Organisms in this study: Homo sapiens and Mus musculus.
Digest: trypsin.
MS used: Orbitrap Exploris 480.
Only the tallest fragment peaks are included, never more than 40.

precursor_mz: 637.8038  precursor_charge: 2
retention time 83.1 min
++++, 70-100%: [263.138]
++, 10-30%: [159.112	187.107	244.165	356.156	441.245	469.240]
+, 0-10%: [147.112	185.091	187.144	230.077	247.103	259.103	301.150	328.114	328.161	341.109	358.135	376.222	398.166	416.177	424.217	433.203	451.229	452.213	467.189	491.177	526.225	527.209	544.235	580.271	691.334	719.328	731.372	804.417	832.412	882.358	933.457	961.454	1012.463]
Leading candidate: SVNDQPSGNLPF
Certainty: confident
Mods: none
Molecular formula: C55H83N15O20
Calculated monoisotopic mass: 1273.5939 Da
Mass error: -0.7 ppm
Backbone bonds with an ion: 6 of 11
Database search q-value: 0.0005
Order not shown by the fragments: S1-V2, P6-N9, P11-F12
Ion assignments:
m/z 159.11: a_2
m/z 185.09: int PS
m/z 187.11: b_2
m/z 230.08: int ND
m/z 259.10: int SGN
m/z 263.14: y_2
m/z 301.15: b_3
m/z 356.16: int PSGN
m/z 358.14: int NDQ
m/z 376.22: y_3
m/z 398.17: b_4-H2O
m/z 416.18: b_4
m/z 469.24: int PSGNL
m/z 526.23: b_5-H2O
m/z 527.21: b_5-NH3
m/z 544.24: b_5
m/z 731.37: y_7
m/z 882.36: b_9-NH3
m/z 1012.46: b_10